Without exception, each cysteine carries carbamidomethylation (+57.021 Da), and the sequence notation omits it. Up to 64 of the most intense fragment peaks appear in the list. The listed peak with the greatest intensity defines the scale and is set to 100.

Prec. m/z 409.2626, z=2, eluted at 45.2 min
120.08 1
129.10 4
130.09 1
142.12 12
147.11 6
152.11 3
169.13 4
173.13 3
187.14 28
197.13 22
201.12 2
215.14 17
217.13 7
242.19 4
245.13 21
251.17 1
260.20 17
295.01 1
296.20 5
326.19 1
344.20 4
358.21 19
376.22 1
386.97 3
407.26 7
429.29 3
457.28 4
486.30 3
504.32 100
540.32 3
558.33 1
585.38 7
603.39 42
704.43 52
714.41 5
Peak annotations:
147.11 → y1 +K
260.20 → y2 +L
407.26 → y3 +F
504.32 → y4 +P
603.39 → y5 +V
704.43 → y6 +T
215.14 → b2 +IT
558.33 → b5 +VPF
129.10 → y1-H2O
130.09 → y1-NH3
242.19 → y2-H2O
486.30 → y4-H2O
197.13 → b2-H2O
296.20 → b3-H2O
540.32 → b5-H2O
187.14 → a2
173.13 → internal-TV-CO
201.12 → internal-TV
217.13 → internal-PF-CO
245.13 → internal-PF
344.20 → internal-VPF
358.21 → internal-PFL
457.28 → internal-VPFL
120.08 → immonium F
Suggested sequence: ITVPFLK
How sure: 99%
Close rivals: none
Mods: none | Theoretical neutral mass: 816.5109 Da | Explained intensity: 90% | Protein match: Coiled-coil domain-containing protein 110 (CCDC110, Q8TBZ0) | Location: 225-231 | Taxon: Homo sapiens | Measured neutral mass: 816.511 Da | Order not fixed by the main ion series: none

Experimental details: The sample analysed here came from Homo sapiens. Peptides were produced with trypsin as the protease. Fragmentation technique: HCD.